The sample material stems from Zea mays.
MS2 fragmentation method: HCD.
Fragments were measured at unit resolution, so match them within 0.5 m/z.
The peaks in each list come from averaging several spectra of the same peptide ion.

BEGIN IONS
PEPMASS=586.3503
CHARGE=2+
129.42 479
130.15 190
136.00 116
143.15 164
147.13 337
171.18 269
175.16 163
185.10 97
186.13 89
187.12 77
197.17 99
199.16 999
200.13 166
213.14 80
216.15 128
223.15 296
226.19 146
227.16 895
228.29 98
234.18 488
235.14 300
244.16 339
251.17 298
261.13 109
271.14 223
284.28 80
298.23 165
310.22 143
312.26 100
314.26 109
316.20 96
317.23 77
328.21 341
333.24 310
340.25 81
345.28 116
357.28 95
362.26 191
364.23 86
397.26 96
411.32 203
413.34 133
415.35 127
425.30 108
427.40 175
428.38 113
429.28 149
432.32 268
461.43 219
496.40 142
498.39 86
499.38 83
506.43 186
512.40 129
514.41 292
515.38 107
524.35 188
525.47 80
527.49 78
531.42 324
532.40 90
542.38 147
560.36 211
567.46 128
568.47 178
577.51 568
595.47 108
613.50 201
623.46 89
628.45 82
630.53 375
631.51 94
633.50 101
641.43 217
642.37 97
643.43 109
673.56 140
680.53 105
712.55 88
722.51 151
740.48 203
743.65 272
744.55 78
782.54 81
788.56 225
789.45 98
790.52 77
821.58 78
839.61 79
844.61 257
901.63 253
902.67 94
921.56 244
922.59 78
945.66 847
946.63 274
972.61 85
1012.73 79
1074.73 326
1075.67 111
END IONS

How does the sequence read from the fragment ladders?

The precursor has m/z 586.3503 and charge 2+, which gives a neutral mass of 1170.686 Da.

The y ions, taken from the C-terminus, build up from water plus a proton (19.018):
y1 147.13: +128.11 = K/Q
y2 234.18: +87.05 = S
y3 333.24: +99.06 = V
y4 432.32: +99.08 = V
y5 531.42: +99.10 = V
y6 630.53: +99.11 = V
y7 743.65: +113.12 = L/I
y8 844.61: +100.96 = T
y9 945.66: +101.05 = T
y10 1074.73: +129.07 = E
Delta mass, final y ion to intact peptide (MH+): 96.96 = P

b-ion series, N-terminus onward, starting at 1.007 (a proton):
b2 227.16: +226.15 = a gap that could be E + P, or L/I + L/I
b3 328.21: +101.05 = T
b4 429.28: +101.07 = T
b5 542.38: +113.10 = L/I
b6 641.43: +99.05 = V
b7 740.48: +99.05 = V
b8 839.61: +99.13 = V
Whole peptide (MH+, less water) minus the last b ion: 314.07 = a gap that could be K/Q + W

The peptide comes out as PETTLVVVVSK, calculated mass 1170.686 Da. The ladders do not distinguish L from I or K from Q.

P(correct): 99%
Peak annotations: 130.15 -> y1-NH3, 147.13 -> y1, 199.16 -> a2, 216.15 -> y2-H2O, 227.16 -> b2, 234.18 -> y2, 310.22 -> b3-H2O, 328.21 -> b3, 333.24 -> y3, 411.32 -> b4-H2O, 415.35 -> y4-NH3, 429.28 -> b4, 432.32 -> y4, 524.35 -> b5-H2O, 525.47 -> b5-H2O 13C, 531.42 -> y5, 532.40 -> y5 13C, 542.38 -> b5, 577.51 -> parent-H2O²⁺, 630.53 -> y6, 631.51 -> y6 13C, 641.43 -> b6, 642.37 -> b6 13C, 722.51 -> b7-H2O, 740.48 -> b7, 743.65 -> y7, 744.55 -> y7 13C, 821.58 -> b8-H2O, 839.61 -> b8, 844.61 -> y8, 945.66 -> y9, 946.63 -> y9 13C, 1074.73 -> y10, 1075.67 -> y10 13C